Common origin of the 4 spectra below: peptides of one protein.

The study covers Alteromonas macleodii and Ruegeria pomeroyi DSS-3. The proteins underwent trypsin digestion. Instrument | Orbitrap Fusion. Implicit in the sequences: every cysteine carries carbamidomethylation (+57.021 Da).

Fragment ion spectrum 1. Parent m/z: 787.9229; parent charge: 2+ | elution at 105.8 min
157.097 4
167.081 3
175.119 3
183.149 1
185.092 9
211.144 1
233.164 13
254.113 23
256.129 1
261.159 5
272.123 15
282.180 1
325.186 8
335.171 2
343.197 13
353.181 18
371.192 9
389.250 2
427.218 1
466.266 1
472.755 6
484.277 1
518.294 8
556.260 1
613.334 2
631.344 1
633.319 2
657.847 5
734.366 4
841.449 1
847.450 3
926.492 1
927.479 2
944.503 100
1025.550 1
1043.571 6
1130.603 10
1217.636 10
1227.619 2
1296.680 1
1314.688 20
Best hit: LFPSSVPLTDELTR
Assignment confidence: confident
Alternative assignments: none in contention
Matched peaks: 175.12 (y1+); 389.25 (y3+); 518.29 (y4+); 633.32 (y5+); 734.37 (y6+); 847.45 (y7+); 944.50 (y8+); 472.76 (y8++); 1043.57 (y9+); 1130.60 (y10+); 1217.64 (y11+); 1314.69 (y12+); 657.85 (y12++); 261.16 (b2+); 631.34 (b6+); 926.49 (y8-H2O+); 927.48 (y8-NH3+); 1296.68 (y12-H2O+); 613.33 (b6-H2O+); 233.16 (a2+); 157.10 (int(PS-CO)); 167.08 (int(PS-H2O)); 183.15 (int(PL-CO)); 185.09 (int(PS)); 211.14 (int(PL)); 254.11 (int(PSS-H2O)); 272.12 (int(PSS)); 371.19 (int(PSSV)); 427.22 (int(PLTD)); 556.26 (int(PLTDE))

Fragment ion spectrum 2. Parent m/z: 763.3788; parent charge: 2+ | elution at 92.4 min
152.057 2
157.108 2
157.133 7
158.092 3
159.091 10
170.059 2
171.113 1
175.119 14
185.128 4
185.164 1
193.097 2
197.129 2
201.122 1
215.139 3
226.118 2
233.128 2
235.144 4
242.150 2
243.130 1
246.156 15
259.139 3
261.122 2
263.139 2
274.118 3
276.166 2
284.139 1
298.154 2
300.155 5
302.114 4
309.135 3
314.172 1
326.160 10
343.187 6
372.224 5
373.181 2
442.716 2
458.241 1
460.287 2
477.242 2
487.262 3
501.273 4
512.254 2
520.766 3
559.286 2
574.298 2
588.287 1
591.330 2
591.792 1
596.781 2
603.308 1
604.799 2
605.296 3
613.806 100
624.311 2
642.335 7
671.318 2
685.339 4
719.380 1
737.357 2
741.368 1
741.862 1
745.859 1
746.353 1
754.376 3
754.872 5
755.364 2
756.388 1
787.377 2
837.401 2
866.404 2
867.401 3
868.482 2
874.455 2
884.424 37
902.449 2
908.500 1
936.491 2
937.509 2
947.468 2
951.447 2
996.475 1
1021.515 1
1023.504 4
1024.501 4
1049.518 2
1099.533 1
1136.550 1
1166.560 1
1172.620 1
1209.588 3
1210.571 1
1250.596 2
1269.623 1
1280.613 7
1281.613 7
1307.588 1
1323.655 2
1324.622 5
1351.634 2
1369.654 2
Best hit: ALDWRPYFSNTR
Assignment confidence: confident
Alternative assignments: none in contention
Matched peaks: 175.12 (y1+); 276.17 (y2+); 477.24 (y4+); 624.31 (y5+); 787.38 (y6+); 884.42 (y7+); 442.72 (y7++); 520.77 (y8++); 613.81 (y9++); 671.32 (y10++); 185.13 (b2+); 300.16 (b3+); 642.34 (b5+); 902.45 (b7+); 1049.52 (b8+); 1136.55 (b9+); 1250.60 (b10+); 1351.63 (b11+); 157.11 (y1-H2O+); 158.09 (y1-NH3+); 259.14 (y2-NH3+); 373.18 (y3-NH3+); 867.40 (y7-NH3+); 1023.50 (y8-NH3+); 512.25 (y8-NH3++); 1209.59 (y9-NH3+); 604.80 (y9-H2O++); 605.30 (y9-NH3++); 157.13 (a2+); 874.46 (a7+); 1323.66 (a11+); 754.38 (p-H2O++); 754.87 (p-NH3++); 233.13 (int(PY-CO)); 261.12 (int(PY)); 274.12 (int(DW-CO)); 302.11 (int(DW)); 343.19 (int(WR)); 159.09 (imm(W)); 1024.50 (y8-NH3+ 13C)

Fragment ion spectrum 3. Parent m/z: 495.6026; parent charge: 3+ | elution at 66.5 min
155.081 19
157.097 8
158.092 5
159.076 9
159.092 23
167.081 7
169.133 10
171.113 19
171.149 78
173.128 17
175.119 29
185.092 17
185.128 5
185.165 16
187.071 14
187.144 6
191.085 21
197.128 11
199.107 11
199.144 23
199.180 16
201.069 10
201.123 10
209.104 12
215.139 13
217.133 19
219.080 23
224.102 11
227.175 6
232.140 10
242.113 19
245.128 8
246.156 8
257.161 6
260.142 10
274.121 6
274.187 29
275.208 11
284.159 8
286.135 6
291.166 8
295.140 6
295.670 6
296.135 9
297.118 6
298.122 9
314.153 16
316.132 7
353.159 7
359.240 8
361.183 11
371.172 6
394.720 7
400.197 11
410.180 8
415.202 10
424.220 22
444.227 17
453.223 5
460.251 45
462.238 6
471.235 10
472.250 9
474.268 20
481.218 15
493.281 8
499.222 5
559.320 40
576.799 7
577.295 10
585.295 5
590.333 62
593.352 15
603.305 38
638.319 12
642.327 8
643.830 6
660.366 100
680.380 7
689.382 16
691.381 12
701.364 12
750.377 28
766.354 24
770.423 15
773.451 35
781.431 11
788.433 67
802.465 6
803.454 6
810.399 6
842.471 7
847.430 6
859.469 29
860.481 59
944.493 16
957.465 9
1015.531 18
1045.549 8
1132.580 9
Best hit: VVGPSWAPTPSMKK
Assignment confidence: confident
Alternative assignments: none in contention
Matched peaks: 275.21 (y2+); 493.28 (y4+); 590.33 (y5+); 295.67 (y5++); 691.38 (y6+); 788.43 (y7+); 394.72 (y7++); 859.47 (y8+); 1045.55 (y9+); 1132.58 (y10+); 643.83 (y12++); 199.14 (b2+); 770.42 (y7-H2O+); 171.15 (a2+); 224.10 (int(GPS-H2O)); 242.11 (int(GPS)); 298.12 (int(PSM-H2O)); 316.13 (int(PSM)); 353.16 (int(PSW-H2O)); 371.17 (int(PSW)); 444.23 (int(PSMK)); 642.33 (int(PTPSMK)); 159.09 (imm(W))
Looks chimeric with: AGIEGAGLSAHAYTSPHLAR, 4+, precursor 495.51. Ions: 175.12 (y1+); 246.16 (y2+); 359.24 (y3+); 593.35 (y5+); 680.38 (y6+); 781.43 (y7+); 944.49 (y8+); 1015.53 (y9+)

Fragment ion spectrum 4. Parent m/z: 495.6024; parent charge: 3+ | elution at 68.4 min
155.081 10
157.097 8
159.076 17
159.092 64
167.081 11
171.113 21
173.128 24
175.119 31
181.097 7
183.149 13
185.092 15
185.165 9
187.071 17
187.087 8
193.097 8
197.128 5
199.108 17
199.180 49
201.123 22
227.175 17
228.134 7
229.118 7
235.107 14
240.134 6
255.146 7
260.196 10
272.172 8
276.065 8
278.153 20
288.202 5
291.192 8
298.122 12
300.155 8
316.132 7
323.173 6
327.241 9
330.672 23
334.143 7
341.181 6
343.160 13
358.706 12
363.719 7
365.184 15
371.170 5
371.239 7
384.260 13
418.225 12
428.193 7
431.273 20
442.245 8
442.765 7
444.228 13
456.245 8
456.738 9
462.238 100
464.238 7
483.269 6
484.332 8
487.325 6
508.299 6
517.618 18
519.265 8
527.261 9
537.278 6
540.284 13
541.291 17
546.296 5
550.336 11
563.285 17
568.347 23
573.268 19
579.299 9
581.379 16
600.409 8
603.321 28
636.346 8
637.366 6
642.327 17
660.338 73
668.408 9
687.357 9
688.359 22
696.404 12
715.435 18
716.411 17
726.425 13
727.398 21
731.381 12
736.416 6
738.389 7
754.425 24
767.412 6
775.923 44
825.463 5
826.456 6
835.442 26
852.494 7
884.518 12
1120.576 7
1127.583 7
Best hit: KVVGPSWAPTPSMK
Assignment confidence: confident
Alternative assignments: none in contention
Matched peaks: 278.15 (y2+); 365.18 (y3+); 462.24 (y4+); 563.29 (y5+); 660.34 (y6+); 330.67 (y6++); 731.38 (y7+); 327.24 (b3+); 384.26 (b4+); 568.35 (b6+); 754.43 (b7+); 825.46 (b8+); 444.23 (y4-H2O+); 642.33 (y6-H2O+); 550.34 (b6-H2O+); 736.42 (b7-H2O+); 726.43 (a7+); 298.12 (int(PSM-H2O)); 316.13 (int(PSM)); 341.18 (int(VGPS)); 371.17 (int(PSW)); 428.19 (int(GPSW)); 159.09 (imm(W))
Looks chimeric with: LIVTPGIRPAGADLGDQKR, 4+, precursor 495.04. Ions: 175.12 (y1+); 227.18 (b2+); 431.27 (y3+); 546.30 (y4+); 603.32 (y5+); 1127.58 (y11+)

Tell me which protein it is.
ErfK/YbiS/YcfS/YnhG family protein/Tat domain protein (SPO0075, Q5LWL8, Ruegeria pomeroyi).

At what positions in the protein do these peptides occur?
ALDWRPYFSNTR (64-75), LFPSSVPLTDELTR (100-113), KVVGPSWAPTPSMK (122-135), VVGPSWAPTPSMKK (123-136).

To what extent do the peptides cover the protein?
Sequence coverage: 41/208 residues, 20%.